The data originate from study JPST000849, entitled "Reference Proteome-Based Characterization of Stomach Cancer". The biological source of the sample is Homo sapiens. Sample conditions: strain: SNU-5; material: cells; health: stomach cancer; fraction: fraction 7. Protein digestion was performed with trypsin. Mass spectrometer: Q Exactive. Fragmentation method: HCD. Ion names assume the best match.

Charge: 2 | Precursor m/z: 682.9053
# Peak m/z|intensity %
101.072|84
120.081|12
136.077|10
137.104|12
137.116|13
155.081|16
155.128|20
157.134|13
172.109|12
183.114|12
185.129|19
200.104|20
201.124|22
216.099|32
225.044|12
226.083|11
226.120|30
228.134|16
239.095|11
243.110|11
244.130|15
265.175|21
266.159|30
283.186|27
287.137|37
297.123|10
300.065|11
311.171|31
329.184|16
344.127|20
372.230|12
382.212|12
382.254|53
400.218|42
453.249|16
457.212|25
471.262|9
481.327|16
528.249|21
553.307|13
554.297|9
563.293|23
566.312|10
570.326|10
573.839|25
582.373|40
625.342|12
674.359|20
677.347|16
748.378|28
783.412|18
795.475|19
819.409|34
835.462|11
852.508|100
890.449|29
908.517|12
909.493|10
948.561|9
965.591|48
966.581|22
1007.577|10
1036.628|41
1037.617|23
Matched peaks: imm(Q) = 101.072, y1-H2O = 137.116, y1 = 155.128, int. AL-CO = 157.134, int. QA-CO = 172.109, b2-H2O = 183.114, int. AL = 185.129, int. QA = 200.104, b2 = 201.124, int. SQ = 216.099, int. VQ = 228.134, y2-H2O = 265.175, y2-NH3 = 266.159, y2 = 283.186, int. SQA = 287.137, b3-H2O = 311.171, b3 = 329.184, b4-H2O = 382.212, y3 = 382.254, b4 = 400.218, y4 = 481.327, b6 = 570.326, y11-H2O^2 = 573.839, y5 = 582.373, y7 = 795.475, y8 = 852.508, y9-NH3 = 948.561, y9 = 965.591, y10 = 1036.628
Sequence: LSQALGNVTVVQK[Label:13C(6)15N(2)]
ID confidence: very high
Modifications: a heavy SILAC label on K13
Calculated monoisotopic mass: 1363.7915 Da
Matched intensity: 60%
Bond coverage: 10 of 12
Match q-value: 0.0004